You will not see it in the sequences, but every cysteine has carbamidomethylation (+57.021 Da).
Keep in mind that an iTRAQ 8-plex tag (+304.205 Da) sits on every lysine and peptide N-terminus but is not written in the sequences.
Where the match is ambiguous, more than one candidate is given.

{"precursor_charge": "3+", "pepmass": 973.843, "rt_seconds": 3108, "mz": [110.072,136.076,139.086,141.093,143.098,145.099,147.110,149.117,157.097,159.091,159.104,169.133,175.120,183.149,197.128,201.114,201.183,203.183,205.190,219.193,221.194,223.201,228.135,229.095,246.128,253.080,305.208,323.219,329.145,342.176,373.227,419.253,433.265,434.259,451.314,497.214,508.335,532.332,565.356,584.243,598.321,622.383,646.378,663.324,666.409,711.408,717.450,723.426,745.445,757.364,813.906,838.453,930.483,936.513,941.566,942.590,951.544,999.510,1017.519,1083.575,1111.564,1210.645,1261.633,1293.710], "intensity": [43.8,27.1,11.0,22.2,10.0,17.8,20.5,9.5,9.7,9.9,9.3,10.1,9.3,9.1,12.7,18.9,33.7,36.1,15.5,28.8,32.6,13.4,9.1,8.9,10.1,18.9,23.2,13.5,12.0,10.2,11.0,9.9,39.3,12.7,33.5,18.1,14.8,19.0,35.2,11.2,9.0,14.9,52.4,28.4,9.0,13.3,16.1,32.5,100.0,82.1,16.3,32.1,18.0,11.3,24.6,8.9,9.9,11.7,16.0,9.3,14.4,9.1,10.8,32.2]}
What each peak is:
* 451.314 = y1 +K
* 565.356 = y2 +N
* 622.383 = y3 +G
* 936.513 = y6 +ANE
* 1083.575 = y7 +F
* 1293.710 = y9 +PL
* 419.253 = b1 +N
* 663.324 = b3 +ED
* 930.483 = b6 +GPI
* 1017.519 = b7 +S
* 1261.633 = b9 +PF
* 757.364 = b11++ +HD
* 813.906 = b12++ +I
* 999.510 = b7-H2O
* 497.214 = PFHD internal
* 110.072 = imm. H
Peptide: NEDGPISPFHDIPLFANEGNK
How sure: 0.99
Cleavages seen: 12 of 20 | Order not fixed by the main ion series: E2-D3, G4-I6, P8-F9, H10-D11, P13-L14, A16-E18

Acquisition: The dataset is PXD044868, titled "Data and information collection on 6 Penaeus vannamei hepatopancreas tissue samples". Source species: Penaeus vannamei. Experimental condition: material: hepatopancreas; treatment: white spot syndrome virus infection; time: 12 h post infection. Digestion protease: trypsin. Measured on Q Exactive HF.